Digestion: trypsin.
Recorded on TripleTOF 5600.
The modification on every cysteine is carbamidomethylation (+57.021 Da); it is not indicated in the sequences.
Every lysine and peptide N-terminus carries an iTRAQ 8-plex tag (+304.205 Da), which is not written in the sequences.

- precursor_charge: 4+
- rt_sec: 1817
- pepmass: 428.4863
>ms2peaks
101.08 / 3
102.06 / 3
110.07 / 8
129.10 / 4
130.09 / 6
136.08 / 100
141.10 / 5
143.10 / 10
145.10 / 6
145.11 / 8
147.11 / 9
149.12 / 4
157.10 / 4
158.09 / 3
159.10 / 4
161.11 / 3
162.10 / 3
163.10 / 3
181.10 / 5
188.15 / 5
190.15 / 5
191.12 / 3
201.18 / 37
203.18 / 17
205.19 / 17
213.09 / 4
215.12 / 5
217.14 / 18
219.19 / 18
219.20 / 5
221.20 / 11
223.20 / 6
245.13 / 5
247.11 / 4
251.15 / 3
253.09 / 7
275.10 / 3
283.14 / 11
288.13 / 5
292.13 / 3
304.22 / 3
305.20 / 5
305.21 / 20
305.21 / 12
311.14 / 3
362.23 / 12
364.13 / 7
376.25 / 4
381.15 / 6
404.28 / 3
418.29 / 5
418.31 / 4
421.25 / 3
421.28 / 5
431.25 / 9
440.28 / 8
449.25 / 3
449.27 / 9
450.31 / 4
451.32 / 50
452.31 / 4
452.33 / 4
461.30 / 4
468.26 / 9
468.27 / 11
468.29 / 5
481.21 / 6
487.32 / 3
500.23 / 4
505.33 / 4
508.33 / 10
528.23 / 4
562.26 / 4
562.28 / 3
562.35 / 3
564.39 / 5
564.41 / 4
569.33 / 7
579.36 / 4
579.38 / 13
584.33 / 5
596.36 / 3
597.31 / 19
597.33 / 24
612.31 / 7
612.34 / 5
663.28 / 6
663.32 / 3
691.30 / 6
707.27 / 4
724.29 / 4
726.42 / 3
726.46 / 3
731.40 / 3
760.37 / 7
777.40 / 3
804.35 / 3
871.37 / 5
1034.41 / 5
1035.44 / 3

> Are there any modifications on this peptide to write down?
Negative.

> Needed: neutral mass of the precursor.
Neutral mass = 4 × (m/z − 1.00728) = 1709.916 Da.

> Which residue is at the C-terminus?
Lysine [K].

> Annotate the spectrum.
451.32 (y1+ +K), 508.33 (y2+ +G), 579.38 (y3+ +A), 468.27 (b1+ +Y), 597.33 (b2+ +E), 760.37 (b3+ +Y), 562.35 (y3-NH3+), 440.28 (a1+), 569.33 (a2+), 136.08 (immonium Y), 305.21 (whole tag)

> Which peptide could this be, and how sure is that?
  YEYQPFAGK - secure, 99%

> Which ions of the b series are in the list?
b1, b2 and b3.

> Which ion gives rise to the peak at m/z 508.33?
m/z 508.33 is assigned as y2+, that is, the last 2 residues (GK), charge 1+.

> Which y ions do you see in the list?
y1, y2 and y3.

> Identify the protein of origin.
WD repeat domain 1 (WDR1, A0ABI7ZXA9), residues 96 to 104.